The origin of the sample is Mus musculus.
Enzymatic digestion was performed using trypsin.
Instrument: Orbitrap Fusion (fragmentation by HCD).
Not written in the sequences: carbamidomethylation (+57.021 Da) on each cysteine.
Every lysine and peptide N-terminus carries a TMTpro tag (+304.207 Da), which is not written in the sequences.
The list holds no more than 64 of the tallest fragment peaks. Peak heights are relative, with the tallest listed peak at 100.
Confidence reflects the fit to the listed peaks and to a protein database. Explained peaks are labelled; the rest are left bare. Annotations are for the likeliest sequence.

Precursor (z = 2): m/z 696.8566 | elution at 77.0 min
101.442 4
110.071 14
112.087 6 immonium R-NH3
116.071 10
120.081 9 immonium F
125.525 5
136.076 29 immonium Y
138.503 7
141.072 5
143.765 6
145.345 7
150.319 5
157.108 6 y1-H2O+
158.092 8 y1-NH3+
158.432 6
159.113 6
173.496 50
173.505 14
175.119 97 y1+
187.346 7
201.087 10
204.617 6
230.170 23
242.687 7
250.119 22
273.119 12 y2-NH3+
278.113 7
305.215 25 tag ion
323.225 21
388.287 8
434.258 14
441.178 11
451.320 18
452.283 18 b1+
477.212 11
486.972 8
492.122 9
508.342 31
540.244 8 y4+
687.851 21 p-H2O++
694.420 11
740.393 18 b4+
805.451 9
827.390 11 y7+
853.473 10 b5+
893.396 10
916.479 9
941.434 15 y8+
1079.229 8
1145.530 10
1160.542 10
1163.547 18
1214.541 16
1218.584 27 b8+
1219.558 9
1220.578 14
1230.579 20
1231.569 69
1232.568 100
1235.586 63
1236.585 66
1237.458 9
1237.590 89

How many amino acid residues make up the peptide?
Length: 9 residues.

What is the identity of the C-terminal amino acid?
Arginine, written R.

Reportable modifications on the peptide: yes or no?
No modifications to list.

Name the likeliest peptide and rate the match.
FNSSISYDR [99%]